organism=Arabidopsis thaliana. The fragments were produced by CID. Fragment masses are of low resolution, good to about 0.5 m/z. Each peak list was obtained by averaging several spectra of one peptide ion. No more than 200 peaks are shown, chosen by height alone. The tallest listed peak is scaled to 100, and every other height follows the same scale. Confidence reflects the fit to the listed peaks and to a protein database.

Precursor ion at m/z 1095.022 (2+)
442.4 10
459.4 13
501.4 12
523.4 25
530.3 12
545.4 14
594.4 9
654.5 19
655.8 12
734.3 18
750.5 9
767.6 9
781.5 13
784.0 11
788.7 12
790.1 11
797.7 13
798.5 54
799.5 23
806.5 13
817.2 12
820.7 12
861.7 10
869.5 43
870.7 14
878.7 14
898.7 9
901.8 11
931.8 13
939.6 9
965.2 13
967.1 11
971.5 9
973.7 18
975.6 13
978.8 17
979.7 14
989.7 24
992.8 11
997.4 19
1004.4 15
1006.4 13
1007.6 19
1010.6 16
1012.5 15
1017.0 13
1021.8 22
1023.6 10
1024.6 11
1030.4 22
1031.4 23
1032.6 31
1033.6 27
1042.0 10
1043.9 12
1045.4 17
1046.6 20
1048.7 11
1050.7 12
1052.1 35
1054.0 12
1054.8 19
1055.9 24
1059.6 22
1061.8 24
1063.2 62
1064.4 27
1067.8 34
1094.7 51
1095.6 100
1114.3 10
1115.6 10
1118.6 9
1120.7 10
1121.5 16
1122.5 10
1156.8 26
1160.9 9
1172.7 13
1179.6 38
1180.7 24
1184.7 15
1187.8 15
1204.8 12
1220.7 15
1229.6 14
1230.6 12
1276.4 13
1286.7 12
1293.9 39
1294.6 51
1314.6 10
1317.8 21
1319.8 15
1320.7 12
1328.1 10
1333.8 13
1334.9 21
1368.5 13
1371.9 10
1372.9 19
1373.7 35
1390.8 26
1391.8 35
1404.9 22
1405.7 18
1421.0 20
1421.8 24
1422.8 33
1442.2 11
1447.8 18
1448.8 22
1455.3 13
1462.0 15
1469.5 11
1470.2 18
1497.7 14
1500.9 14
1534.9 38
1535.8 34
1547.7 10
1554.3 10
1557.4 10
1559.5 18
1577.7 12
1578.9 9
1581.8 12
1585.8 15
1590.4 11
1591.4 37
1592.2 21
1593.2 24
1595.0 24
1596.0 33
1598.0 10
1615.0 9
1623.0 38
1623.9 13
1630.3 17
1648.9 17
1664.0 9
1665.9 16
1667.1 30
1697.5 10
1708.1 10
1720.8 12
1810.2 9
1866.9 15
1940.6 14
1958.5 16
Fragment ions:
523.4  y5
594.4  y6 +A
798.5  y8 +GF
869.5  y9 +A
1032.6  y10 +Y
1179.6  y11 +M[+15.9949]
1294.6  y12 +N[+0.9840]
1422.8  y13 +Q
1535.8  y14 +L
1648.9  y15 +L
442.4  b4
654.5  b6 +VL
767.6  b7 +L
1010.6  b9 +QN[+0.9840]
1391.8  b12 +M[+15.9949]YA
1448.8  b13 +G
1596.0  b14 +F
1667.1  b15 +A
750.5  b7-NH3
878.7  b8-NH3
992.8  b9-H2O
799.5  y8 isotope
870.7  y9 isotope
1180.7  y11 isotope
Assignment: VLNDVLLQN[+0.9840]M[+15.9949]YAGFAGSM[+15.9949]GR (fairly high); else VLNDVLLQ[+0.9840]NM[+15.9949]YAGFAGSM[+15.9949]GR (very low)
The fragments leave the site open.
Mods: deamidation on N9, oxidation on M10 and oxidation on M18
Matched intensity: 22%
Bonds covered: 12 of 19
From protein: Lectin-like protein LEC (LEC, Q9LJR2)
Position in protein: 238-257
Species: Arabidopsis thaliana